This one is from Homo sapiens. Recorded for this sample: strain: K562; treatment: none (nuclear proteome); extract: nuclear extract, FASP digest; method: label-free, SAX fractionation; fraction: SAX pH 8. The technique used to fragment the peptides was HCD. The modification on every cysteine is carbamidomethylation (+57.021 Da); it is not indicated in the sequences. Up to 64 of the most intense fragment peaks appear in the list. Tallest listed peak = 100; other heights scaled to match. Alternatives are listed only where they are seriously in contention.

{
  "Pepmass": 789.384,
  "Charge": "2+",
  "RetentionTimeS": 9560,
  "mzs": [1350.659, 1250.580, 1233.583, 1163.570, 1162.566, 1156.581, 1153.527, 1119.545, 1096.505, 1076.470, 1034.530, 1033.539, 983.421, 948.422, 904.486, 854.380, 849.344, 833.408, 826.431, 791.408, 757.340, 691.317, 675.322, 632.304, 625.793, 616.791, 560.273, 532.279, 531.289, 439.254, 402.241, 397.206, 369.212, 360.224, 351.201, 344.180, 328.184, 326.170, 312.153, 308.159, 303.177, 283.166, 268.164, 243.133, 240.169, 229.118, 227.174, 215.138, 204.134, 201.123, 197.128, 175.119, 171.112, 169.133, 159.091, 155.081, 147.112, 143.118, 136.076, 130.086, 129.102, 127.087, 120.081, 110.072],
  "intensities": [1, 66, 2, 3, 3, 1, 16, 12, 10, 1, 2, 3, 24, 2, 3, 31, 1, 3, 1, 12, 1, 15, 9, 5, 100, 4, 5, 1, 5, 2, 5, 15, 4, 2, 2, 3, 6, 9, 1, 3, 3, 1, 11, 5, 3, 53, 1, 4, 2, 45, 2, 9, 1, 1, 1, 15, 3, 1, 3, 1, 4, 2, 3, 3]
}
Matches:
  DIVPGLEYCEVQR (0.99)
Modified residues: only the fixed ones
Monoisotopic mass: 1576.7555 Da
Bond coverage: 11 of 12
Protein match: RNA-binding protein 45 (RBM45, Q8IUH3)
Organism: Homo sapiens
Neutral mass: 1576.753 Da
Order not fixed by the main ion series: D1-I2
Marked peaks:
int. PG-CO 127.09
Imm-Y 136.08
int. GL-CO 143.12
int. PG 155.08
int. VP-CO 169.13
int. GL 171.11
y(1) 175.12
int. VP 197.13
a(2) 201.12
int. LE-CO 215.14
b(2) 229.12
int. LE 243.13
int. PGL 268.16
y(2) 303.18
b(3) 328.18
int. PGLE 397.21
y(3) 402.24
y(4) 531.29
int. PGLEY 560.27
y(10)-H2O++ 616.79
y(10)++ 625.79
y(11)++ 675.32
y(5) 691.32
y(6) 854.38
y(7) 983.42
y(8) 1096.51
y(9) 1153.53
y(10) 1250.58